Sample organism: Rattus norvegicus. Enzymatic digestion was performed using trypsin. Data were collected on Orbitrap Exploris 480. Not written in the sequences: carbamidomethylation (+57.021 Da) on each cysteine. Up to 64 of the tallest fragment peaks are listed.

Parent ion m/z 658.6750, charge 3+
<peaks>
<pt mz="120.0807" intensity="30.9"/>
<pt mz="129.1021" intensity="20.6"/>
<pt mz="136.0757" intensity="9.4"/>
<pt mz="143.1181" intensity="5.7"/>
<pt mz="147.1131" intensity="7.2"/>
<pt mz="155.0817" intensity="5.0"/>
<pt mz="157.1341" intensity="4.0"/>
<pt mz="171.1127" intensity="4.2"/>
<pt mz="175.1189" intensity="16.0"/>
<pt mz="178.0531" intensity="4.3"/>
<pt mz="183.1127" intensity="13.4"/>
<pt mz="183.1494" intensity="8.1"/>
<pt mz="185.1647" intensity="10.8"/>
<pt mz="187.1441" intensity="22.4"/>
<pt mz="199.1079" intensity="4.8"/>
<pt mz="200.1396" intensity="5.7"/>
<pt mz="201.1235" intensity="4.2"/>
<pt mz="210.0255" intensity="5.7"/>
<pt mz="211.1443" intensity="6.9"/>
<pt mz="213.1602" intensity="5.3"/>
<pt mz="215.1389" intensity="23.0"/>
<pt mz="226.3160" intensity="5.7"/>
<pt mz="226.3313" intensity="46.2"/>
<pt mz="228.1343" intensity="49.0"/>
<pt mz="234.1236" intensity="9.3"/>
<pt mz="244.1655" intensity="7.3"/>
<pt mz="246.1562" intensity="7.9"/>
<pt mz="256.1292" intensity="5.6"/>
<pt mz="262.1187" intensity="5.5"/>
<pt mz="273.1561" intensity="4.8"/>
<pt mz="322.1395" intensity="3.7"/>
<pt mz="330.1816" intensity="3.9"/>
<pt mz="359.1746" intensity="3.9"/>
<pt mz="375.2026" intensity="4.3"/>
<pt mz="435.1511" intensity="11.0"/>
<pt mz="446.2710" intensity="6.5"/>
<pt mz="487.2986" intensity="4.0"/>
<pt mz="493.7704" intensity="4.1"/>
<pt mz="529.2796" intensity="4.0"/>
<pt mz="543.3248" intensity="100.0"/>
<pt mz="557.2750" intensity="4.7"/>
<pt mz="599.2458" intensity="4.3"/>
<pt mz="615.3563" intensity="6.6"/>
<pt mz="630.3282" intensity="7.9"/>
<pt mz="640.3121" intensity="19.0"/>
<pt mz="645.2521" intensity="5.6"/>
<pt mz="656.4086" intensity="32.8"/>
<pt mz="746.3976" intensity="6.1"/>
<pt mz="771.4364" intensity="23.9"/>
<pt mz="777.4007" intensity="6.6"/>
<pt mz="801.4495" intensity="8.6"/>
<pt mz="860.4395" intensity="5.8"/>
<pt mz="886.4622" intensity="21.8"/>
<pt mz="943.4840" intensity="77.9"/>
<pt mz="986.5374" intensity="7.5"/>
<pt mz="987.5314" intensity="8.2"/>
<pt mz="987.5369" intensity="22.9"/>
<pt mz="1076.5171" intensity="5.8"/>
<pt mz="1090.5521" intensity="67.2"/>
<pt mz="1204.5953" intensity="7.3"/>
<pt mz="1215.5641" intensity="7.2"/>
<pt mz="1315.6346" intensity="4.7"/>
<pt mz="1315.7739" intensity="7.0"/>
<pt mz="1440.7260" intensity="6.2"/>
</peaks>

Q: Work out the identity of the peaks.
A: y1+ +R 175.1189, y2+ +A 246.1562, y4+ +QL 487.2986, y5+ +Q 615.3563, y6+ +M 746.3976, y7+ +N 860.4395, y9+ +DT 1076.5171, y13+ 1440.7260, b2+ +VL 213.1602, y8-H2O+ 943.4840, a2+ 185.1647, imm. Y 136.0757

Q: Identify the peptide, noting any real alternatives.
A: VLSYAPGPLDTNMQQLAR
Confidence in the match: 0.99
Lower-ranked matches: -
Probable co-eluting peptide: LNFGDDIPSALR (2+), giving b2+ 228.1343, b3+ 375.2026, y4+ 446.2710, y5+ 543.3248, y6+ 656.4086, y7+ 771.4364, y8+ 886.4622, y10+ 1090.5521, y11+ 1204.5953